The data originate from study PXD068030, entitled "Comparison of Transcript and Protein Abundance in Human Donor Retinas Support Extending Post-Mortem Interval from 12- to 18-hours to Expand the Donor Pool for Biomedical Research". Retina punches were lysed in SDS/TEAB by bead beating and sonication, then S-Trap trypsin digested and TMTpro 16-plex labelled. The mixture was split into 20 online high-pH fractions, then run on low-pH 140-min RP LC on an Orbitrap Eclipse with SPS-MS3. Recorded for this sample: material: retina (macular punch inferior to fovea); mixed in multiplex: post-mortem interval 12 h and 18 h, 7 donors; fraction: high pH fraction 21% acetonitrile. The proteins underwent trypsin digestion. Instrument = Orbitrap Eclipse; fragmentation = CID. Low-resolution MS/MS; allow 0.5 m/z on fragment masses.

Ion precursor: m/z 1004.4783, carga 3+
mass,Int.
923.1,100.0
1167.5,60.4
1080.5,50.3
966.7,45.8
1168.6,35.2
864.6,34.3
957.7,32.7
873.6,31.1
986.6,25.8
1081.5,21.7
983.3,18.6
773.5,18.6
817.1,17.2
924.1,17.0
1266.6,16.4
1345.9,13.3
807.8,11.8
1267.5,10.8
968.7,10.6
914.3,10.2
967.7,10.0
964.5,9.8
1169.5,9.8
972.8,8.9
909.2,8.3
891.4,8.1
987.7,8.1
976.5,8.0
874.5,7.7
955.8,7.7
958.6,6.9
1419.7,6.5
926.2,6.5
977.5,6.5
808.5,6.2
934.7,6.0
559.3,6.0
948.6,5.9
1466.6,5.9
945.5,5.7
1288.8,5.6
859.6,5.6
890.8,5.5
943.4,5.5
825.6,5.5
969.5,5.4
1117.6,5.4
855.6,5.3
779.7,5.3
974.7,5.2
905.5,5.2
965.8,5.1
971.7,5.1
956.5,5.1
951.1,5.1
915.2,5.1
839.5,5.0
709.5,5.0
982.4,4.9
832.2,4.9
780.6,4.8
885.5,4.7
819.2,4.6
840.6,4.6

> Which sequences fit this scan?
* (tmtpro)-LM(ox)HTAAGDEGGGQSLVSPGSC(cam)LEDFR: 98%

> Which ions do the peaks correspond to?
839.5 (y6), 983.3 (y8), 1080.5 (y9), 1167.5 (y10), 1266.6 (y11), 1466.6 (y13), 945.5 (b6), 1117.6 (b8), 559.3 (b8++), 709.5 (b12++), 773.5 (b13++), 817.1 (b14++), 873.6 (b15++), 923.1 (b16++), 966.7 (b17++), 1345.9 (b24++), 807.8 (b14-H2O++), 864.6 (b15-H2O++), 957.7 (b17-H2O++), 1081.5 (y9 iso1), 1168.6 (y10 iso1), 1267.5 (y11 iso1)

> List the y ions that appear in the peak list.
y6, y8, y9, y10, y11 and y13.

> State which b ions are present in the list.
b6, b8, b12, b13, b14, b15, b16, b17 and b24.

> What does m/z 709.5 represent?
Peak at m/z 709.5, assigned b12++: the first 12 residues (LMHTAAGDEGGG), charge 2+.

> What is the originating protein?
Collagen alpha-2(IV) chain (COL4A2, P08572), residues 1626 to 1651.